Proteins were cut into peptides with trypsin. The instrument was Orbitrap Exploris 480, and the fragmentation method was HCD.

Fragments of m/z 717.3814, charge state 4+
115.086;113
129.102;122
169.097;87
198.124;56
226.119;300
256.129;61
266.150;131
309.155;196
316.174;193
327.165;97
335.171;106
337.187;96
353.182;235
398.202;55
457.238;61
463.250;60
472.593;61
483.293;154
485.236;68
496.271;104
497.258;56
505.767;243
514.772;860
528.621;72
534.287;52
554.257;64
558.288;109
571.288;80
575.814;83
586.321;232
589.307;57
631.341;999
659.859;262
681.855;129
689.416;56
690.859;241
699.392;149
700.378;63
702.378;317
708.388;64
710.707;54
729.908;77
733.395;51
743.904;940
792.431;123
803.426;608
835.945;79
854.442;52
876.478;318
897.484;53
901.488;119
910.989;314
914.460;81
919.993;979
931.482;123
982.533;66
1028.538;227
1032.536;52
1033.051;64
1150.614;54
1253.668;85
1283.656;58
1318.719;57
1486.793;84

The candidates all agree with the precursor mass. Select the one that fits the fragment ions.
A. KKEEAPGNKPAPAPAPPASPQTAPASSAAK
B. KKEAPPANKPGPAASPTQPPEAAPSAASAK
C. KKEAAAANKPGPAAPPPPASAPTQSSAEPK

A
Tally of matched b and y ions: 29 for A, 5 for B and 1 for C.

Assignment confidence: very high
Peak identities: b2²⁺ = 129.10, internal AP = 169.10, internal PQ-CO = 198.12, internal PQ = 226.12, internal PAS = 256.13, internal PAP = 266.15, internal PQT-H2O = 309.16, y7²⁺ = 316.17, internal PQT = 327.17, internal PAPA = 337.19, internal PPAS = 353.18, internal PQTA = 398.20, y10-H2O²⁺ = 457.24, y5 = 463.25, b14³⁺ = 472.59, internal PASSAA = 485.24, b15³⁺ = 496.27, y11-H2O²⁺ = 505.77, y11²⁺ = 514.77, b16³⁺ = 528.62, y6 = 534.29, y12²⁺ = 558.29, b11²⁺ = 575.81, b5 = 586.32, y7 = 631.34, b13²⁺ = 659.86, y15-H2O²⁺ = 681.86, y15²⁺ = 690.86, y8 = 702.38, b14²⁺ = 708.39, b15²⁺ = 743.90, b16²⁺ = 792.43, y9 = 803.43, b8 = 854.44, b18²⁺ = 876.48, b19-H2O²⁺ = 910.99, y10-NH3 = 914.46, b19²⁺ = 919.99, y10 = 931.48, b9 = 982.53, y11 = 1028.54, b11 = 1150.61, y14 = 1283.66, b13 = 1318.72, b15 = 1486.79